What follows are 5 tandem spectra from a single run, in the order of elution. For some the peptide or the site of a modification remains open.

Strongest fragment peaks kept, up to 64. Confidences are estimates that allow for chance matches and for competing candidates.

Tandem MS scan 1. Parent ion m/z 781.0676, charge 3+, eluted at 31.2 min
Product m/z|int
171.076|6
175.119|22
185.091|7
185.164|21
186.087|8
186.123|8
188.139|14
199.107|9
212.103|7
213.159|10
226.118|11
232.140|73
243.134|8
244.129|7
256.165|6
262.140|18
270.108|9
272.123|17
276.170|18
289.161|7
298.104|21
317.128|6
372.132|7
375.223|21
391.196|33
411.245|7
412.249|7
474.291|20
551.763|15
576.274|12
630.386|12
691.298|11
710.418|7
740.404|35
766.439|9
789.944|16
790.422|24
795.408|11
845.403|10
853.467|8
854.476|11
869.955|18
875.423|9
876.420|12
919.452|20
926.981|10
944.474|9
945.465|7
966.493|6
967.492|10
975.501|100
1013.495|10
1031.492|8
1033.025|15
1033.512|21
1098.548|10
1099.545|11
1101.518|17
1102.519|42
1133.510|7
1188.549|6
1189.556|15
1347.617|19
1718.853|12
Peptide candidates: none found
A peptide near this m/z would explain some peaks: VLGTSPEAIDSAENR (2+, m/z 779.89): 175.12 -> y1 | 213.16 -> b2 | 289.16 -> y2 | 576.27 -> y5 | 691.30 -> y6 | 875.42 -> y8 | 1101.52 -> y10 | 1188.55 -> y11

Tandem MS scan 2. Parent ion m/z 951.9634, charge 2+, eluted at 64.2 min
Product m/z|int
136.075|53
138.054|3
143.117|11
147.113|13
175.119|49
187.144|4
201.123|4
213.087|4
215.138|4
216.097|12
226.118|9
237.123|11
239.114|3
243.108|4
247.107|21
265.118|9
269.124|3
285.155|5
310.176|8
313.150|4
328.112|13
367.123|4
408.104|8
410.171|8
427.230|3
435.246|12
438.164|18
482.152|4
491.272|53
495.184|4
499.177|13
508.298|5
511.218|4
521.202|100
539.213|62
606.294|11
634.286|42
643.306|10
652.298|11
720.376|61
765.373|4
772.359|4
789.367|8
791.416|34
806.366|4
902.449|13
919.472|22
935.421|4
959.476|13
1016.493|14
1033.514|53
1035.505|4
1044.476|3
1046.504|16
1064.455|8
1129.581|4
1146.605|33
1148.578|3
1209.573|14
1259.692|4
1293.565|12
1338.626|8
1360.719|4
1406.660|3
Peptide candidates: not identified

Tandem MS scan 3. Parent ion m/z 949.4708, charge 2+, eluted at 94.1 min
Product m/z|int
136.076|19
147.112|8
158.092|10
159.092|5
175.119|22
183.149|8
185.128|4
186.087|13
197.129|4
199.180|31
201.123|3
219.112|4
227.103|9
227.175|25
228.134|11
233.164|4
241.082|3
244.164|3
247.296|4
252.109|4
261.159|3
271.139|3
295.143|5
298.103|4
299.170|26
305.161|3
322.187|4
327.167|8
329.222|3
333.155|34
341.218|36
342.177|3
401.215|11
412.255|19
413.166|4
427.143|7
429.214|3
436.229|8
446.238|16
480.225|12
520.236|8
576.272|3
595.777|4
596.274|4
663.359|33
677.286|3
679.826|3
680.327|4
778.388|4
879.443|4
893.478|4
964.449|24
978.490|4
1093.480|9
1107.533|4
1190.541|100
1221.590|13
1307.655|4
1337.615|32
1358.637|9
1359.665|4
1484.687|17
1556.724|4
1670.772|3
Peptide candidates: no confident match

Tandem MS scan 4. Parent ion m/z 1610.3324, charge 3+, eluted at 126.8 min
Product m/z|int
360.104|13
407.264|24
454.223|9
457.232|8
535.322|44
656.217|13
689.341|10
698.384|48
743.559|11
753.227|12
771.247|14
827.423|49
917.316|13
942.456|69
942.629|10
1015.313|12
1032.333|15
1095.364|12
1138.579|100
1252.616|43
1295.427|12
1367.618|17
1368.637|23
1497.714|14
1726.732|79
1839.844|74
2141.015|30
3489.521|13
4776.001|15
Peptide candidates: no reliable match

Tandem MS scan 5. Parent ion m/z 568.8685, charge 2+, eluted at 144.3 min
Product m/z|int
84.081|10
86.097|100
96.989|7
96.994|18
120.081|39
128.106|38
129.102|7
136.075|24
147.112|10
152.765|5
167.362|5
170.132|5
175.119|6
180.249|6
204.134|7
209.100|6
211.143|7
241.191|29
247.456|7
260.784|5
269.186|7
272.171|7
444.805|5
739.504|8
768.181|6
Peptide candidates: none found

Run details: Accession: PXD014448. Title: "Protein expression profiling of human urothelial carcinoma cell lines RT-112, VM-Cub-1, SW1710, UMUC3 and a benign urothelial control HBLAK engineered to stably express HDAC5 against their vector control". The sample is from Homo sapiens. Experimental condition: strain: UM-UC-3; material: cultured cells; genotype: empty vector control; health: urothelial carcinoma; medium: DMEM GlutaMAX with 10% fetal calf serum. Enzyme: trypsin. Spectra from Q Exactive, fragmentation method HCD.